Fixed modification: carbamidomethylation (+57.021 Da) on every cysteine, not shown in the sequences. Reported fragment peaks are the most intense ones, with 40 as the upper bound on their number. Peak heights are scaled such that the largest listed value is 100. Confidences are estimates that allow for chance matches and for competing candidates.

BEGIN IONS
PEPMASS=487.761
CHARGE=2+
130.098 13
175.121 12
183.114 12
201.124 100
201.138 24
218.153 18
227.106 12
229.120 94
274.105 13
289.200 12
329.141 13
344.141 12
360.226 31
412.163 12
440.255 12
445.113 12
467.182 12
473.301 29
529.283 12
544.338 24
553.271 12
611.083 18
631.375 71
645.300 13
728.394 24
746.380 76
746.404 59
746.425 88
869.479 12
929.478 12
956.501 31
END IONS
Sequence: DLDSAIAAAK - secure, 99%
PTMs: none; Molecular formula: C41H71N11O16; Monoisotopic mass: 973.5080 Da; Backbone bonds with an ion: 6 of 9; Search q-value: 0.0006; Neutral mass: 973.507 Da
Labelled peaks: a2 at 201.124, b2 at 229.120, y7 at 631.375, y8 at 746.404, y4 at 360.226, y5 at 473.301, y8-H2O at 728.394, y6 at 544.338, y2 at 218.153, internal-DSA at 274.105, b3 at 344.141

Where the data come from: Species of origin: Escherichia coli. Sample details: extract: phosphopeptide enrichment. The proteins underwent trypsin digestion. The peptides were measured on TripleTOF 5600.